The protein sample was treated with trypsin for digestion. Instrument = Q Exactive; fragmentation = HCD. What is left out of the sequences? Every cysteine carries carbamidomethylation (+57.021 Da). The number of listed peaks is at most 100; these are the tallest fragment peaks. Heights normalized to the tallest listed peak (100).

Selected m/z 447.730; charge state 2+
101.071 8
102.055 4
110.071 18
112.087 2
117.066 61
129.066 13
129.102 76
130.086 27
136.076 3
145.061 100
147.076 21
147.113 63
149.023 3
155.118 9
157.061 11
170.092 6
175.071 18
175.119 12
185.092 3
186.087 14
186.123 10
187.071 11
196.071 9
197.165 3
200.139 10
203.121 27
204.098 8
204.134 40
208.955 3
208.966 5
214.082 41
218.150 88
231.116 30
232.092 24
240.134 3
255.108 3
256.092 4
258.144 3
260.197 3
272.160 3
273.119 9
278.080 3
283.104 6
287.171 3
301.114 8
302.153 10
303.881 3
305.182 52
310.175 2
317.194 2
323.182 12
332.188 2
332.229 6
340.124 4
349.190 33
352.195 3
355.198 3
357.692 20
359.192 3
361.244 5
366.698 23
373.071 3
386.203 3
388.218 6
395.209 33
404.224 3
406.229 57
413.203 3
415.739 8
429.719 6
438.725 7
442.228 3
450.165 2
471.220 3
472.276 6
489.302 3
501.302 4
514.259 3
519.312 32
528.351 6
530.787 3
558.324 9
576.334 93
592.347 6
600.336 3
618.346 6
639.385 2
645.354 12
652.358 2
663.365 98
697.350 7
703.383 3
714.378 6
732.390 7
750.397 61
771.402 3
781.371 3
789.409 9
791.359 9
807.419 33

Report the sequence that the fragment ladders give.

The precursor ion (m/z 447.730, charge 2+) has a neutral mass of 893.445 Da.

y series, C-terminal end first, starting from the mass of water plus a proton (19.018):
y1 147.113: +128.095 = K
y2 204.134: +57.021 = G
y3 305.182: +101.048 = T
y4 406.229: +101.047 = T
y5 519.312: +113.083 = L/I
y6 576.334: +57.022 = G
y7 663.365: +87.031 = S
y8 750.397: +87.032 = S
y9 807.419: +57.022 = G
From: last y ion; to: whole peptide (MH+); difference: 87.03 = S

b-ion ladder, read starting at the N-terminus, from a single proton (1.007):
b2 145.061: +144.054 = a gap consistent with G + S
b3 232.092: +87.031 = S

The matching peptide is SGSSGLTTGK; 893.445 Da is its calculated mass. These steps cannot tell L from I.

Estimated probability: 99%
Peaks accounted for:
ion	m/z
a2	117.066
y1-H2O	129.102
y1-NH3	130.086
b2	145.061
SS-CO internal	147.076
y1	147.113
SS-H2O internal	157.061
SS internal	175.071
y2-H2O	186.123
a3	204.098
y2	204.134
b3-H2O	214.082
b3	232.092
SGL-H2O internal	240.134
SGL internal	258.144
GLT internal	272.160
y3-H2O	287.171
b4-H2O	301.114
y3	305.182
y7-H2O^2	323.182
y7^2	332.188
SGLT internal	359.192
y8-H2O^2	366.698
y4-H2O	388.218
y9-H2O^2	395.209
y4	406.229
parent-H2O^2	438.725
b6-H2O	471.220
y5-H2O	501.302
y5	519.312
y6-H2O	558.324
y6	576.334
y7-H2O	645.354
y7	663.365
y8-H2O	732.390
y8	750.397
y9-H2O	789.409
y9	807.419